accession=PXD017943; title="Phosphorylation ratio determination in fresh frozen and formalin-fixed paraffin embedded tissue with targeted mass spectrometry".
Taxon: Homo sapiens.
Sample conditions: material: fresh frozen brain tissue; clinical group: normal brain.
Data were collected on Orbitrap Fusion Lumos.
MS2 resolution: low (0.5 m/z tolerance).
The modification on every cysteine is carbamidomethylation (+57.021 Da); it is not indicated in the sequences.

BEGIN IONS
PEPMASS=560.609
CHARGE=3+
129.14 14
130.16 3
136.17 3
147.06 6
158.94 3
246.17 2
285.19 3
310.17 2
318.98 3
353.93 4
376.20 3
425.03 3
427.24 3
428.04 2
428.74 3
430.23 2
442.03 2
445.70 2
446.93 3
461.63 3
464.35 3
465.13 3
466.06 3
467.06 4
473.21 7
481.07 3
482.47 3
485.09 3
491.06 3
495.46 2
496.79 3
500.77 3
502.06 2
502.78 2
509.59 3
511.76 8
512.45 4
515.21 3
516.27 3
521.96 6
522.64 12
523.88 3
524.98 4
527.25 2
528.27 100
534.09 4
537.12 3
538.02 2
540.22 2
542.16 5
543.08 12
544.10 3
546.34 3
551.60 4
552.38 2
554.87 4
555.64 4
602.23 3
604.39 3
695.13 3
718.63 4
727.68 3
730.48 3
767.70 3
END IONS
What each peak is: y1 at 147.06, y3 at 376.20, y4 at 473.21, y5 at 602.23, y6 at 730.48, b2 at 285.19, b13^3 at 511.76, a1 or y1-H2O at 129.14, prec-H3PO4^3 at 528.27
Proposed peptides:
1. RKPSNAS[Phospho]EKEPTQK, 0.50
2. RKPS[Phospho]NASEKEPTQK, 0.50
The site of the modification is ambiguous.
Measured neutral mass: 1678.805 Da